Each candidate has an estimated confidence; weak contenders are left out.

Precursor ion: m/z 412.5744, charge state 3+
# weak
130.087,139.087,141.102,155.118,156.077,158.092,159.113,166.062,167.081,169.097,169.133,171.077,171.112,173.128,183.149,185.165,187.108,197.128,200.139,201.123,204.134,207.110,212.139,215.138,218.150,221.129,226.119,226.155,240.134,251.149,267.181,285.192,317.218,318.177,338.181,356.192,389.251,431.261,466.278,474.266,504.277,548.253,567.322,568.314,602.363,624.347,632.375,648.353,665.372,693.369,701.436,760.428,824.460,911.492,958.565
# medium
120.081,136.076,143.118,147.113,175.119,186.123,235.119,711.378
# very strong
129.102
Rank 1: PKVSISGTKYR, probability 99%
Mass error: -1.6 ppm
Intensity explained: 20%
Bond coverage: 9 of 10
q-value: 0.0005
Precursor neutral mass: 1234.701 Da
Residues whose order the peaks leave open: P1-K2
Peak labels:
m/z 175.119: y1
m/z 338.181: y2
m/z 466.278: y3
m/z 567.322: y4
m/z 624.347: y5
m/z 711.378: y6
m/z 356.192: y6++
m/z 824.460: y7
m/z 911.492: y8
m/z 226.155: b2
m/z 158.092: y1-NH3
m/z 693.369: y6-H2O
m/z 136.076: Y immonium
Further peaks fit a co-eluting peptide: KYADGAKDITR [z=3] - y3 389.251, y4 504.277, y5 632.375, y7 760.428

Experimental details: The digesting enzyme was trypsin. Spectra were acquired by HCD fragmentation; the instrument was Q Exactive.